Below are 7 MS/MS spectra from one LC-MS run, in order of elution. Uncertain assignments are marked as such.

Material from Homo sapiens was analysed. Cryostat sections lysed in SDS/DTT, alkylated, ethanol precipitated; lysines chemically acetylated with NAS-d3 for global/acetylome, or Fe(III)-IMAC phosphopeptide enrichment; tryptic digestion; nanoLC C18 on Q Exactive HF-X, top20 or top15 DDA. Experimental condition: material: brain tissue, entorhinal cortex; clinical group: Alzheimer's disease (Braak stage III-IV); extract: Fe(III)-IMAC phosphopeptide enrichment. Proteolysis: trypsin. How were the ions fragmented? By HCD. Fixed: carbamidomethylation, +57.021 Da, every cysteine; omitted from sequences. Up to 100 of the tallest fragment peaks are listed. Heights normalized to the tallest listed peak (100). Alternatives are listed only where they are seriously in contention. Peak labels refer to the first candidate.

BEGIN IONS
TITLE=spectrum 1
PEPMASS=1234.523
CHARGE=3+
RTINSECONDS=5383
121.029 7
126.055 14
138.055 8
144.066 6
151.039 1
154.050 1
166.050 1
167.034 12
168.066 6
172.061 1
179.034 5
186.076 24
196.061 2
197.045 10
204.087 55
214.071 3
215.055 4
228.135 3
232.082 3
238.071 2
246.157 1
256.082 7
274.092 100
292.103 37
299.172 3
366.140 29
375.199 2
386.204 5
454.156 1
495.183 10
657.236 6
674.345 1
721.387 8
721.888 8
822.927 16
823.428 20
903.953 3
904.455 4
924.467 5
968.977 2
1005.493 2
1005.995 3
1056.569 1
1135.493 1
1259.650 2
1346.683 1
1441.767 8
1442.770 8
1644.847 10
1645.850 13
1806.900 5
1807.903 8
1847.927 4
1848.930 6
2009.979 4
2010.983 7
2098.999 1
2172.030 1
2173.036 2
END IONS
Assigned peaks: nothing assigned
Candidate: no confident match

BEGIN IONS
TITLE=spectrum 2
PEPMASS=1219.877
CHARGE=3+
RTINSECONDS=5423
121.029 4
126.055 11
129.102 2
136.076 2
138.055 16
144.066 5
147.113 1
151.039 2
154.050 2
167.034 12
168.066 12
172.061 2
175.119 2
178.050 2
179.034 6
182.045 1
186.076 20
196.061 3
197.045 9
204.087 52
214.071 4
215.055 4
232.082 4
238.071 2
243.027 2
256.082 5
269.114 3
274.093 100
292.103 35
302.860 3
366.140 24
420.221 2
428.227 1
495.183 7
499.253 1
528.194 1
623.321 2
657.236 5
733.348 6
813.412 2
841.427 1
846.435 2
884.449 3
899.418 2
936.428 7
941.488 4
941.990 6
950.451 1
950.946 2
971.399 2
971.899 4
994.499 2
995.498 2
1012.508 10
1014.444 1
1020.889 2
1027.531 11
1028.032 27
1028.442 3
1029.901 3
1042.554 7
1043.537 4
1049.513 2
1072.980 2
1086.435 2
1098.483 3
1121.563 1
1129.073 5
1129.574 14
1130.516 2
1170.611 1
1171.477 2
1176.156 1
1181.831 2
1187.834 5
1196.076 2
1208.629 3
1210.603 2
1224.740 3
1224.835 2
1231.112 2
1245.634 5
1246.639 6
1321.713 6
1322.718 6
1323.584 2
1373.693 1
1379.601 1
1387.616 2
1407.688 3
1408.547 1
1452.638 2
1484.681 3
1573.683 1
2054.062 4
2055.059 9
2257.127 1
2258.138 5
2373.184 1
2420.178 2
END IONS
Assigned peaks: oxonium NeuAc-H2O at 274.093 | oxonium HexNAc at 204.087 | oxonium NeuAc at 292.103 | oxonium HexHexNAc at 366.140 | oxonium HexNAc-H2O at 186.076 | oxonium HexNAc fragment at 138.055 | oxonium HexNAc-2H2O at 168.066 | Y0 2+ at 1027.531 | b11 at 1012.508 | Y0 isotope at 2055.059 | y10 at 1042.554 | y7 at 733.348 | b14 isotope at 1322.718 | y19 2+ isotope at 941.990 | b14 at 1321.713 | oxonium HexNAc fragment at 144.066 | oxonium HexHexNAcNeuAc at 657.236 | Y1 2+ at 1129.073 | y19 2+ at 941.488 | Y0 at 2054.062 | b10 at 884.449 | b13 at 1208.629 | b11-H2O isotope at 995.498 | b9 at 813.412 | b11-H2O at 994.499 | y1 at 175.119 | y8 at 846.435 | y4 at 420.221 | Y1 at 2257.127 | y11 at 1170.611 | b6 at 499.253 | oxonium Hex2HexNAc at 528.194
Candidate: TAPAGTSVQAQPVLPTDSASR + O-linked sugar of composition HexNAc2Hex2NeuAc3 (+1603.551 Da) (site open)
Confidence in the match: strong

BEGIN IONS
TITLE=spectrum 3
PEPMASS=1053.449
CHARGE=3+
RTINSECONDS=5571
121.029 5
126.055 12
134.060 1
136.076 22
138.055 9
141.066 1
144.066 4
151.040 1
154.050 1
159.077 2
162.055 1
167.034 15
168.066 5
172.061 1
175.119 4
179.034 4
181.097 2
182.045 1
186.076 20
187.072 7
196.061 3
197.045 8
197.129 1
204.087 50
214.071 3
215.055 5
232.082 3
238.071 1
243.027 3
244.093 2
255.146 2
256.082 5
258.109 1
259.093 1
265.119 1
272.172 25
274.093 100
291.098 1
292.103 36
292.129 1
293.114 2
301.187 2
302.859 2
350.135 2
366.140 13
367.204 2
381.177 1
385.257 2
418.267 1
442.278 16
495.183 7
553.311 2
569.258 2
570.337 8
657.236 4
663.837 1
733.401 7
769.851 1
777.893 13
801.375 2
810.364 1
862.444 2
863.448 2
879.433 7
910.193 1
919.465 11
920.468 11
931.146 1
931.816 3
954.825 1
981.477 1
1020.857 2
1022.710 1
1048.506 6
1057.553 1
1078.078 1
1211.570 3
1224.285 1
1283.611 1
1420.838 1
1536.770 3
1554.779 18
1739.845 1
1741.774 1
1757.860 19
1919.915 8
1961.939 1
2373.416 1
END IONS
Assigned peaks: nothing assigned
Candidate: none found

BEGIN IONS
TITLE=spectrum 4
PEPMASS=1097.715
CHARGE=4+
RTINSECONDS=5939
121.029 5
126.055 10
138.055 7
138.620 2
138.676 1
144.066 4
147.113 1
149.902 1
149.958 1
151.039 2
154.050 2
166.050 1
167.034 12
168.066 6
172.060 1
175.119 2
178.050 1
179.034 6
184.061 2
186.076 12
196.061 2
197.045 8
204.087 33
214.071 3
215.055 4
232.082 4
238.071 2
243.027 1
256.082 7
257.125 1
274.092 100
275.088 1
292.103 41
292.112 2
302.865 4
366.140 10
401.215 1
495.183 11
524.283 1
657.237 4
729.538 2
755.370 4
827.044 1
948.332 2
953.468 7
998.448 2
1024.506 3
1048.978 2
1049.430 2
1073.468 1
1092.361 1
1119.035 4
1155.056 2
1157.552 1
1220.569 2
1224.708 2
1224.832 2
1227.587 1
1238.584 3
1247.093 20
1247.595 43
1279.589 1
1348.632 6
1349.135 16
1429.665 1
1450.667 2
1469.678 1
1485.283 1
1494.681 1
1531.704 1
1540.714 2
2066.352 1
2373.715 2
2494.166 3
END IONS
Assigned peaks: nothing assigned
Candidate: no reliable match

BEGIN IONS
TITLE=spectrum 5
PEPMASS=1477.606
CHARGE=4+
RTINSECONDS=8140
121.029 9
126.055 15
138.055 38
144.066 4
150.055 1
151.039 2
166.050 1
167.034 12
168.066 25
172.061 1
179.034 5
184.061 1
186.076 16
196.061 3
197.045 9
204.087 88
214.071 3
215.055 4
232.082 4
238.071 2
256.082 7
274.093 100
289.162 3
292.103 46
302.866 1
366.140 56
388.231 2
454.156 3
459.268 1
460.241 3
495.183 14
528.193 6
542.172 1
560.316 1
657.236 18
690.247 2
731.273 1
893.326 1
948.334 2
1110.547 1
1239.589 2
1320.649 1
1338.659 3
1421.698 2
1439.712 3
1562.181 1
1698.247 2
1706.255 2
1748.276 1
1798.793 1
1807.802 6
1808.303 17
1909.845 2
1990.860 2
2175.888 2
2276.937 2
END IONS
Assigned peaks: oxonium NeuAc-H2O at 274.093 | oxonium HexNAc at 204.087 | oxonium HexHexNAc at 366.140 | oxonium NeuAc at 292.103 | oxonium HexNAc fragment at 138.055 | oxonium HexNAc-2H2O at 168.066 | oxonium HexHexNAcNeuAc at 657.236 | Y1 2+ isotope at 1808.303 | oxonium HexNAc-H2O at 186.076 | Y1 2+ at 1807.802 | oxonium Hex2HexNAc at 528.193 | oxonium HexNAc fragment at 144.066 | y2 at 289.162 | b12 at 1338.659 | b13 at 1439.712 | Y0 2+ at 1706.255 | y3 at 388.231 | b11 at 1239.589 | b13-H2O at 1421.698 | b12-H2O at 1320.649 | y4 at 459.268 | y5 at 560.316 | b10 at 1110.547
Candidate: IYNTPSASYLEVTPDSENDFGNYN(HexNAc4Hex5NeuAc3)CTAVNR
Confidence in the match: strong
Modified residues: an N-glycan of composition HexNAc4Hex5NeuAc3 on N24
Chemical formula: C241H368N46O123S
Order not fixed by the main ion series: I1-L10, P14-C25, N29-R30

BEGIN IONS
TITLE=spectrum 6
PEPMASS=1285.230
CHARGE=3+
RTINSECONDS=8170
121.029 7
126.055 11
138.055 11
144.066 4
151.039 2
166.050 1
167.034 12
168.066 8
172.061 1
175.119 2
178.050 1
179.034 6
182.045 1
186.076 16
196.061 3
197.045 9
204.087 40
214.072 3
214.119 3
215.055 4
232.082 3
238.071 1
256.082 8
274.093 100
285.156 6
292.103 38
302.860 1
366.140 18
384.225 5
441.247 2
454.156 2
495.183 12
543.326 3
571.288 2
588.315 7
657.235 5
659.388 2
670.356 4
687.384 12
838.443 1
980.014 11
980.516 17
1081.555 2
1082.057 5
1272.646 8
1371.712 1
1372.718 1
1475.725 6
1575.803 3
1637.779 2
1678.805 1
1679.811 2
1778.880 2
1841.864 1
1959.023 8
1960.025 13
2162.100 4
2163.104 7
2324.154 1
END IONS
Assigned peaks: oxonium NeuAc-H2O at 274.093 | oxonium HexNAc at 204.087 | oxonium NeuAc at 292.103 | oxonium HexHexNAc at 366.140 | Y0 2+ isotope at 980.516 | oxonium HexNAc-H2O at 186.076 | Y0 isotope at 1960.025 | b7 at 687.384 | Y0 2+ at 980.014 | oxonium HexNAc fragment at 138.055 | y12 at 1272.646 | Y0 at 1959.023 | oxonium HexNAc-2H2O at 168.066 | Y1 isotope at 2163.104 | b6 at 588.315 | b3 at 285.156 | oxonium HexHexNAcNeuAc at 657.235 | b4 at 384.225 | Y1 2+ isotope at 1082.057 | b7-NH3 at 670.356 | oxonium HexNAc fragment at 144.066 | Y1 at 2162.100 | y5 at 543.326 | y15 at 1575.803 | b2 at 214.119 | Y1 2+ at 1081.555 | a7 at 659.388 | b6-NH3 at 571.288 | y1 at 175.119 | b5 at 441.247 | y13 isotope at 1372.718 | y13 at 1371.712
Candidate: NVAVGFVPTETATEPTGLR and O-linked sugar of composition HexNAc2Hex2NeuAc4 (+1894.646 Da), position not fixed by the fragments
Confidence in the match: strong

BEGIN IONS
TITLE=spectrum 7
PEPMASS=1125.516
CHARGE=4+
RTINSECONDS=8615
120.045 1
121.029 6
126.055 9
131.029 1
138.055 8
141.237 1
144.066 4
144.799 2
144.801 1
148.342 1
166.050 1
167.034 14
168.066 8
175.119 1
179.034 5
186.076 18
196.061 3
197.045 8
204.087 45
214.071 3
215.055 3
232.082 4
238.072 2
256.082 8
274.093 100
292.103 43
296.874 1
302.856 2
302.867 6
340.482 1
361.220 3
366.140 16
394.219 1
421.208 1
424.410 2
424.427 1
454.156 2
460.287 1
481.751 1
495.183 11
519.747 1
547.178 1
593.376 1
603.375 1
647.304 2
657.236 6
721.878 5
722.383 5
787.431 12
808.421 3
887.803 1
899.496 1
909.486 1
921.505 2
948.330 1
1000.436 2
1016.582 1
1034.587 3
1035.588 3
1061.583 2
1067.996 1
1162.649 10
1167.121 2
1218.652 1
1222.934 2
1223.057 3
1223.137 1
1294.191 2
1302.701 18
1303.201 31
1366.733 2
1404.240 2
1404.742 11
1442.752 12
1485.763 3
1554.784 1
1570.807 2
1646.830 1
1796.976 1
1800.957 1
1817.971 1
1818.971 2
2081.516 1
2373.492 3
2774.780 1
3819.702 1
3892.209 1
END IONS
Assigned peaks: nothing assigned
Candidate: no reliable match